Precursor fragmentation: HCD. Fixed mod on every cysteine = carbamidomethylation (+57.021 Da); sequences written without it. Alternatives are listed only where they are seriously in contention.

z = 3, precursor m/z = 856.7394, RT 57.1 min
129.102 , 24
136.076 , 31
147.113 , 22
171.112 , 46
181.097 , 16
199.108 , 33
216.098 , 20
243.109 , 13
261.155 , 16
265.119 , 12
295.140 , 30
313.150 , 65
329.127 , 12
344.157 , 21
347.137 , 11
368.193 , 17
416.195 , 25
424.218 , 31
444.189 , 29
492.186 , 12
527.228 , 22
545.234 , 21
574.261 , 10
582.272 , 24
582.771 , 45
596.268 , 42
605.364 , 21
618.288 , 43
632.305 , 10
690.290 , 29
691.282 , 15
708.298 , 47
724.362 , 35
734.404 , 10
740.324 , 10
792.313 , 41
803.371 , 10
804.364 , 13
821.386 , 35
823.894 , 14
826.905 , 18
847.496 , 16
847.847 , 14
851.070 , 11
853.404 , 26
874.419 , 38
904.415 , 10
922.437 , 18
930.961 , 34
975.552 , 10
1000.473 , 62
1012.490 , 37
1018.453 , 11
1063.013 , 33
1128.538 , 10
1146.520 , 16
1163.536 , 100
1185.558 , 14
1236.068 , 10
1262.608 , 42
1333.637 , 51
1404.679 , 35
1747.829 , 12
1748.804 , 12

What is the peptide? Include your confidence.
PTNMTYITNQAAVYFEKGDYNK
Assignment confidence: 0.99

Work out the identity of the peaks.
129.10 = y1-H2O, 136.08 = Imm-Y, 147.11 = y1, 171.11 = a2, 181.10 = b2-H2O, 199.11 = b2, 216.10 = internal TN, 243.11 = internal NQ, 261.16 = y2, 265.12 = internal TY, 295.14 = b3-H2O, 313.15 = b3, 329.13 = internal TNM-H2O, 344.16 = internal TNQ, 347.14 = internal TNM, 416.20 = a4, 424.22 = y3, 444.19 = b4, 527.23 = b5-H2O, 545.23 = b5, 582.27 = y9(2+), 596.27 = y5, 690.29 = b6-H2O, 691.28 = b6-NH3, 708.30 = b6, 724.36 = y6, 803.37 = b7-H2O, 804.36 = b7-NH3, 821.39 = b7, 823.89 = y14(2+), 851.07 = parent-NH3(3+), 853.40 = y7, 874.42 = y15(2+), 904.42 = b8-H2O, 922.44 = b8, 930.96 = y16(2+), 1000.47 = y8, 1012.49 = y17(2+), 1063.01 = y18(2+), 1128.54 = y19(2+), 1146.52 = b10-H2O, 1163.54 = y9, 1185.56 = y20(2+), 1262.61 = y10, 1333.64 = y11, 1404.68 = y12, 1747.83 = y15

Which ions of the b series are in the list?
b2, b3, b4, b5, b6, b7 and b8.

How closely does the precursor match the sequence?
Theory gives m/z 856.7407; the error is then -1.5 ppm.